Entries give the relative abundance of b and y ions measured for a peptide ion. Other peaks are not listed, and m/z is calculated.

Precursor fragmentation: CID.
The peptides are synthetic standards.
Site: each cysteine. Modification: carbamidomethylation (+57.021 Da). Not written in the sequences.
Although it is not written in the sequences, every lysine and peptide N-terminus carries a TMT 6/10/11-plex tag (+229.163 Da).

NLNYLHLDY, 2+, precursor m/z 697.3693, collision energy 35
984.55 [0.080] = b6;
847.49 [0.550] = b5;
823.40 [0.010] = y6;
734.40 [0.140] = b4;
660.34 [0.030] = y5;
606.83 [1.000] = b8^2;
571.34 [0.050] = b3;
549.32 [0.390] = b7^2;
547.25 [0.140] = y4;
492.78 [0.860] = b6^2;
410.19 [0.010] = y3

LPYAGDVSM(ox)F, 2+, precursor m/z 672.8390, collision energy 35
1179.59 [0.040] = b9;
1032.56 [0.250] = b8;
1002.42 [0.260] = y9;
945.52 [1.000] = b7;
905.37 [0.010] = y8;
846.46 [0.220] = b6;
742.31 [0.210] = y7;
731.43 [0.040] = b5;
614.25 [0.030] = y5;
603.37 [0.280] = b3;
499.22 [0.080] = y4;
440.31 [0.020] = b2;
400.15 [0.360] = y3;
343.25 [0.220] = b1;
313.12 [0.130] = y2

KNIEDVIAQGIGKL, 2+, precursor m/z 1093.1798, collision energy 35
1697.00 [0.050] = b12;
1639.98 [0.140] = b11;
1598.93 [0.100] = y13;
1526.89 [0.090] = b10;
1484.89 [0.060] = y12;
1469.87 [0.230] = b9;
1371.80 [0.110] = y11;
1341.81 [0.200] = b8;
1270.78 [0.320] = b7;
1242.76 [0.190] = y10;
1157.69 [0.260] = b6;
1127.73 [0.560] = y9;
1058.62 [1.000] = b5;
1028.67 [0.240] = y8;
1027.63 [0.850] = b13^2;
943.60 [0.210] = b4;
915.58 [0.440] = y7;
849.00 [0.020] = b12^2;
844.55 [0.130] = y6;
820.49 [0.020] = b11^2;
814.56 [0.110] = b3;
799.97 [0.010] = y13^2;
763.95 [0.050] = b10^2;
735.44 [0.040] = b9^2;
716.49 [0.300] = y5;
701.47 [0.160] = b2;
671.41 [0.030] = b8^2;
659.47 [0.060] = y4;
635.89 [0.050] = b7^2;
587.43 [0.130] = b1;
546.38 [0.230] = y3;
489.36 [0.060] = y2

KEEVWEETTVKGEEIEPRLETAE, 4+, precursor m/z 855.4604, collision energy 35
1416.70 [0.037] = y22^2;
1388.75 [0.024] = b7;
1372.66 [0.171] = y12;
1352.18 [0.049] = y21^2;
1351.23 [0.024] = b17^2;
1315.64 [0.049] = y11;
1302.70 [0.061] = b16^2;
1287.66 [0.110] = y20^2;
1259.70 [0.049] = b6;
1238.13 [0.256] = y19^2;
1186.59 [0.122] = y10;
1181.64 [0.085] = b14^2;
1145.09 [0.232] = y18^2;
1130.66 [0.085] = b5;
1117.12 [0.110] = b13^2;
1091.26 [0.085] = b22^3;
1080.57 [0.256] = y17^2;
1067.58 [0.098] = b21^3;
1057.55 [0.195] = y9;
1052.60 [0.085] = b12^2;
1033.90 [0.049] = b20^3;
1024.09 [0.134] = b11^2;
1016.04 [0.293] = y16^2;
990.88 [0.061] = b19^3;
965.52 [0.134] = y15^2;
953.19 [0.073] = b18^3;
944.47 [0.195] = y8;
915.00 [0.232] = y14^2;
901.16 [0.073] = b17^3;
868.81 [0.268] = b16^3;
865.46 [0.110] = y13^2;
845.51 [0.134] = b3;
825.75 [0.293] = y19^3;
815.43 [1.000] = y7;
795.92 [0.256] = b9^2;
788.10 [0.610] = b14^3;
763.73 [0.085] = y18^3;
745.40 [0.378] = b8^2;
745.08 [0.439] = b13^3;
720.71 [0.085] = y17^3;
718.37 [0.085] = y6;
716.47 [0.146] = b2;
702.07 [0.281] = b12^3;
694.88 [0.293] = b7^2;
686.83 [0.098] = y12^2;
683.06 [0.366] = b11^3;
677.70 [0.098] = y16^3;
658.32 [0.073] = y11^2;
644.02 [0.085] = y15^3;
630.36 [0.366] = b6^2;
610.33 [0.024] = y14^3;
593.80 [0.037] = y10^2;
587.43 [0.110] = b1;
577.31 [0.085] = y13^3;
565.83 [0.281] = b5^2;
562.27 [0.037] = y5;
529.28 [0.024] = y9^2;
472.74 [0.232] = y8^2;
449.19 [0.024] = y4;
423.26 [0.293] = b3^2;
359.69 [0.037] = y6^2;
358.74 [0.110] = b2^2

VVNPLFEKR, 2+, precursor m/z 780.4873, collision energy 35
1385.86 [0.180] = b8;
1231.74 [0.610] = y8;
1132.67 [0.530] = y7;
1028.60 [0.680] = b7;
1018.62 [0.820] = y6;
921.57 [0.060] = y5;
899.56 [0.150] = b6;
808.49 [0.120] = y4;
752.49 [0.200] = b5;
693.43 [0.260] = b8^2;
661.42 [0.100] = y3;
639.40 [0.060] = b4;
616.37 [0.140] = y8^2;
566.84 [0.060] = y7^2;
542.35 [0.710] = b3;
532.38 [1.000] = y2;
509.82 [0.120] = y6^2;
428.31 [0.450] = b2;
329.24 [0.540] = b1

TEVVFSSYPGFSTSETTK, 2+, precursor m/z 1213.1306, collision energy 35
1966.00 [0.030] = y16;
1866.93 [0.080] = y15;
1847.89 [0.020] = b15;
1767.86 [0.160] = y14;
1620.80 [0.190] = y13;
1533.76 [0.140] = y12;
1530.77 [0.010] = b12;
1446.73 [0.180] = y11;
1443.74 [0.040] = b11;
1296.67 [0.020] = b10;
1283.67 [1.000] = y10;
1239.65 [0.030] = b9;
1186.62 [0.070] = y9;
1142.59 [0.170] = b8;
1129.59 [0.050] = y8;
983.50 [0.030] = y16^2;
982.53 [0.140] = y7;
979.53 [0.140] = b7;
895.49 [0.060] = y6;
892.50 [0.170] = b6;
805.47 [0.210] = b5;
794.45 [0.050] = y5;
707.41 [0.020] = y4;
658.40 [0.260] = b4;
578.37 [0.080] = y3;
559.33 [0.210] = b3;
477.32 [0.030] = y2;
460.26 [0.160] = b2;
376.28 [0.020] = y1